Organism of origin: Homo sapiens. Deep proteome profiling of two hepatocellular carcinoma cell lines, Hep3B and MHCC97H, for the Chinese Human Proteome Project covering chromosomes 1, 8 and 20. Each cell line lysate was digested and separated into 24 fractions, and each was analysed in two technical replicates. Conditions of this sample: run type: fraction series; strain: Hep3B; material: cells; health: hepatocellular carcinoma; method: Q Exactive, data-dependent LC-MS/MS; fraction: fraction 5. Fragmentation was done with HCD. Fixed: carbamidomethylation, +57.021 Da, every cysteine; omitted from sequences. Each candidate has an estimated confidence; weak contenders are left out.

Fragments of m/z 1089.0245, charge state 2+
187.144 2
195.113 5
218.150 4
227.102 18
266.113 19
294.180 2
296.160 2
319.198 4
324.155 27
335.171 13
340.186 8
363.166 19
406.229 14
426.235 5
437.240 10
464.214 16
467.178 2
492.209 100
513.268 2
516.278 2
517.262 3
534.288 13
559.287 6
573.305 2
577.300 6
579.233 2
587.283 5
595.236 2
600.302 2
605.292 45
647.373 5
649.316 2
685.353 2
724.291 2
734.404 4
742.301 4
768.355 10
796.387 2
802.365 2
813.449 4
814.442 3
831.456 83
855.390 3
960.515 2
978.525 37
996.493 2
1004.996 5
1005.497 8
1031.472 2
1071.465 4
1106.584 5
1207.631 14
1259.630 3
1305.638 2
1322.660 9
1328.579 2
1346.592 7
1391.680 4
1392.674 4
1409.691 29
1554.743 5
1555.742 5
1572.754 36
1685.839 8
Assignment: (pyro)-QGPPEIYSDTQFPSLQSTAK - 99%
Modifications: cyclisation to pyroglutamate on the N-terminus | Chemical formula: C97H145N23O34 | Protein's organism: Homo sapiens | Precursor neutral mass: 2176.034 Da
Ions assigned:
187.144 2 unknown
195.113 5 int(PP)
218.150 4 y2
227.102 18 int(PE)
266.113 19 b3
294.180 2 unknown
296.160 2 unknown
319.198 4 y3
324.155 27 int(PPE)
335.171 13 a4
340.186 8 int(PEI)
363.166 19 b4
406.229 14 y4
426.235 5 int(PSLQ)
437.240 10 int(PPEI)
464.214 16 a5
467.178 2 int(YSDT)
492.209 100 b5
513.268 2 int(PSLQS)
516.278 2 y5-18
517.262 3 y5-17
534.288 13 y5
559.287 6 unknown
573.305 2 unknown
577.300 6 a6
579.233 2 unknown
587.283 5 b6-18
595.236 2 unknown
600.302 2 int(PPEIY)
605.292 45 b6
647.373 5 y6
649.316 2 unknown
685.353 2 unknown
724.291 2 unknown
734.404 4 y7
742.301 4 unknown
768.355 10 b7
796.387 2 unknown
802.365 2 unknown
813.449 4 y8-18
814.442 3 unknown
831.456 83 y8
855.390 3 b8
960.515 2 y9-18
978.525 37 y9
996.493 2 unknown
1004.996 5 y18^2
1005.497 8 y18^2 iso1
1031.472 2 unknown
1071.465 4 b10
1106.584 5 y10
1207.631 14 y11
1259.630 3 unknown
1305.638 2 y12-17
1322.660 9 y12
1328.579 2 b12-18
1346.592 7 b12
1391.680 4 y13-18
1392.674 4 y13-17
1409.691 29 y13
1554.743 5 y14-18
1555.742 5 y14-18 iso1
1572.754 36 y14
1685.839 8 y15